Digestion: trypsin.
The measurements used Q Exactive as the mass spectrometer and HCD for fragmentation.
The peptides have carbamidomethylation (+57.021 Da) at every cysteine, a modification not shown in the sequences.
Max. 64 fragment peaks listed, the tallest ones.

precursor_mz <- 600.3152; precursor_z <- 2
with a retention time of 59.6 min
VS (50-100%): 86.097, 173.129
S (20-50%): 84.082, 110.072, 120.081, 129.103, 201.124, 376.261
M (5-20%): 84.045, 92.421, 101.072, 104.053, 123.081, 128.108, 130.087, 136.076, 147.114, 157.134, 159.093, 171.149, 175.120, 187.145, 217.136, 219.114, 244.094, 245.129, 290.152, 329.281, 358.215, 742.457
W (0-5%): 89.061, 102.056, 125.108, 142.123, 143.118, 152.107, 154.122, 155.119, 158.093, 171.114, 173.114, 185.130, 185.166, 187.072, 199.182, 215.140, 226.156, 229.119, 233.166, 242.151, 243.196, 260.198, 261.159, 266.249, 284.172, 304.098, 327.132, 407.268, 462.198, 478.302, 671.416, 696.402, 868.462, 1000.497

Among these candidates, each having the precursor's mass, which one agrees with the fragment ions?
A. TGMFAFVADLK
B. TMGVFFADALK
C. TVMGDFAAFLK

Candidate C: TVMGDFAAFLK.

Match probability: 99%
Fragment annotation: imm(K-NH3) at 84.08, imm(L/I) at 86.10, imm(M) at 104.05, imm(F) at 120.08, y1-H2O at 129.10, y1-NH3 at 130.09, y1 at 147.11, a2 at 173.13, b2 at 201.12, int. FA at 219.11, int. FL-CO at 233.17, y2 at 260.20, int. FL at 261.16, int. FAA at 290.15, int. MGD at 304.10, y3 at 407.27, y4 at 478.30, y6 at 696.40, y8 at 868.46